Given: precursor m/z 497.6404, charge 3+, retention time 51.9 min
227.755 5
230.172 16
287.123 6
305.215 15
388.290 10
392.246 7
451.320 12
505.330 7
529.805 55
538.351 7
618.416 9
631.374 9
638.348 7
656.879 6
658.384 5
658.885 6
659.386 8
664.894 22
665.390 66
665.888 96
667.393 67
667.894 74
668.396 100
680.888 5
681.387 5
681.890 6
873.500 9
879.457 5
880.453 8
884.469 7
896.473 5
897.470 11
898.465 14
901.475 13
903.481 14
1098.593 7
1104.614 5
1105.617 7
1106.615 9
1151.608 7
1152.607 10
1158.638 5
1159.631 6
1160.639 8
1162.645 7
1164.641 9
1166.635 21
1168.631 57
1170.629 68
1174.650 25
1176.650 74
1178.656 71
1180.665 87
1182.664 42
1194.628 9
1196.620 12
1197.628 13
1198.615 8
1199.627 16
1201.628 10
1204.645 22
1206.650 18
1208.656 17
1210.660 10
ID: unidentified
Observed mass: 1489.899 Da

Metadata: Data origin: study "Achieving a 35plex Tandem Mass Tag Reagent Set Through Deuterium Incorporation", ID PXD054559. Sample: Homo sapiens. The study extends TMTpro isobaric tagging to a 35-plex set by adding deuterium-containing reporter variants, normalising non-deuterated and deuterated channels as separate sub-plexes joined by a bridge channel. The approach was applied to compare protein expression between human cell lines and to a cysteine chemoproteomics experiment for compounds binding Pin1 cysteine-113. The sample: material: cells. Digest: trypsin. Precursor fragmentation: HCD.